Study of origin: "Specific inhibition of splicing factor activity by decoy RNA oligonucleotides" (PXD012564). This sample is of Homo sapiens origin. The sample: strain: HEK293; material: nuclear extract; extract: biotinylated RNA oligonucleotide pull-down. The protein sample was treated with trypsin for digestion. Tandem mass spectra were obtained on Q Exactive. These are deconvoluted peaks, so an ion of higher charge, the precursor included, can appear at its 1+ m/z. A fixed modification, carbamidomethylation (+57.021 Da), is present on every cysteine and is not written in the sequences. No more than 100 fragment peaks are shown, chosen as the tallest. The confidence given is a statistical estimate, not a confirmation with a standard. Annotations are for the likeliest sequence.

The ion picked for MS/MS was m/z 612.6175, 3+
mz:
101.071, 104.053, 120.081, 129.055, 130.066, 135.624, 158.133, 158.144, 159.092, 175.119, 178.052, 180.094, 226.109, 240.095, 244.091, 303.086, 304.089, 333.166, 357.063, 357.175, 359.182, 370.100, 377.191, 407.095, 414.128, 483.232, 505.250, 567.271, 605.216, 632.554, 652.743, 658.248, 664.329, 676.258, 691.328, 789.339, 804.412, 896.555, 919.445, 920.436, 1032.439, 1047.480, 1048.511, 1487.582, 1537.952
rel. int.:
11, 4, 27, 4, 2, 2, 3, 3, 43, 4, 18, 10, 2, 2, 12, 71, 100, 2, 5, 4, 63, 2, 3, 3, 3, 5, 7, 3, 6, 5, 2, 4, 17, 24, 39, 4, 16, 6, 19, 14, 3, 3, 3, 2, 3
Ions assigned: y1 (175.119), y2 (377.191), y3 (505.250), y4 (691.328), y5 (804.412), y6 (919.445), y7 (1047.480), b5 (605.216), b6 (676.258), b7 (789.339), b9 (1032.439), y2-H2O (359.182), b6-H2O (658.248), int(IQD) (357.175), imm(Q) (101.071), imm(M) (104.053), imm(W) (159.092)
Call: MTDQEAIQDLWQW(ox)R
Estimated confidence: 90%
Molecular formula: C80H118N22O26S
Intensity explained: 44%
Bond coverage: 9 of 13
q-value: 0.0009
Source protein: Nucleophosmin (NPM1, P06748)
Species: Homo sapiens
Measured neutral mass: 1834.831 Da